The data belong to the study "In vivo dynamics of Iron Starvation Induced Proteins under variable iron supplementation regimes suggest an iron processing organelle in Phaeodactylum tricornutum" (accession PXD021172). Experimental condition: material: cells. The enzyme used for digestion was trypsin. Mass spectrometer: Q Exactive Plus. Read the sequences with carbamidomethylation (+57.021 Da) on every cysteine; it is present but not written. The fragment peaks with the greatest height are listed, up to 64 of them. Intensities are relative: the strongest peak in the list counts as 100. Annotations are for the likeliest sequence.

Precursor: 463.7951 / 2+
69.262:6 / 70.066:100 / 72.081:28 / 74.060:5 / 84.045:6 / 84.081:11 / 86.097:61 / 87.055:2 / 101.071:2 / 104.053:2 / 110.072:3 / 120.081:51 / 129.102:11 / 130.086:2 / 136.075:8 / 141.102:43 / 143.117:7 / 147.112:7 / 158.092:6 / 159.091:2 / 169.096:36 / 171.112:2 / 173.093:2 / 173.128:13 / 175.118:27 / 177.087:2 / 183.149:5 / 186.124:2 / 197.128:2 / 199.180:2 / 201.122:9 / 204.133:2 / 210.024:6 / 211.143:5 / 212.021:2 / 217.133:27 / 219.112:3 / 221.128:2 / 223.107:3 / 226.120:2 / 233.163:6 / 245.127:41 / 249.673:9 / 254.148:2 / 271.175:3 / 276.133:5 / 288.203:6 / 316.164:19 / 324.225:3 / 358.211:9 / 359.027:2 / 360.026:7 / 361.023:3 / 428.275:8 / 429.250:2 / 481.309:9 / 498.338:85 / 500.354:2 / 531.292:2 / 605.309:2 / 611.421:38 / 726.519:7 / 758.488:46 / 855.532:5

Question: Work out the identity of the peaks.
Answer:
70.066,Imm-P
86.097,Imm-L/I
120.081,Imm-F
141.102,a2
158.092,y1-NH3
169.096,b2
175.118,y1
183.149,LP-CO internal
211.143,LP internal
217.133,PF-CO internal
245.127,PF internal
249.673,y4++
271.175,y2-NH3
288.203,y2
316.164,b3
324.225,LPL internal
358.211,PFL internal
428.275,y7++
429.250,b4
481.309,y4-NH3
498.338,y4
611.421,y5
758.488,y6

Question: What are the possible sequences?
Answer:
* APFLPLLR (secure)

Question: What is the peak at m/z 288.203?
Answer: At m/z 288.203: y2, corresponding to the last 2 residues (LR), charge 1+.